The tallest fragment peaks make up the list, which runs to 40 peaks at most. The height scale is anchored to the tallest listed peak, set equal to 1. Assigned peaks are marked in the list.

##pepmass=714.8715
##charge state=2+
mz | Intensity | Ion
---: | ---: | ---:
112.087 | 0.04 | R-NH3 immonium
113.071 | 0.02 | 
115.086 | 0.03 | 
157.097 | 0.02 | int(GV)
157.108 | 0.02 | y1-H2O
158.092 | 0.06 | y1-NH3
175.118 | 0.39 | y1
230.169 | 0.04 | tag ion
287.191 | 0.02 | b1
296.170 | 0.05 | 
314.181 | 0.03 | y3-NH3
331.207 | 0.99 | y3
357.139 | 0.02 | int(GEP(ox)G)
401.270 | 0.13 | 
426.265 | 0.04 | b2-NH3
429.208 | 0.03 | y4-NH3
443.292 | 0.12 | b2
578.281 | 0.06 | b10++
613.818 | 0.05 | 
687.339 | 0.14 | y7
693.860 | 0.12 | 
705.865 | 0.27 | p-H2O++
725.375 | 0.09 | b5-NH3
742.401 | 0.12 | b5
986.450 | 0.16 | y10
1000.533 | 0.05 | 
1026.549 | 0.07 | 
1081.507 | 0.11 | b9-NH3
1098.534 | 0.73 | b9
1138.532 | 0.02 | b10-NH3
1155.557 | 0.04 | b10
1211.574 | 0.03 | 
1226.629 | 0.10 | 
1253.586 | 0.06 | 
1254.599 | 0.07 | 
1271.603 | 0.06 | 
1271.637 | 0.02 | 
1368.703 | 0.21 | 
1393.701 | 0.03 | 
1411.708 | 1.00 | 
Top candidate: (tmt)-GRP(ox)GEP(ox)GADGVR
Assignment confidence: favoured
Other possibilities: -
Precursor neutral mass: 1427.728 Da

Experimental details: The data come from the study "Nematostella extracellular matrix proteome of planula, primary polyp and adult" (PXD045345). The sample material stems from Nematostella vectensis. The sample: material: decellularized mesoglea (extracellular matrix). Protease: trypsin. Mass spectrometer: Q Exactive.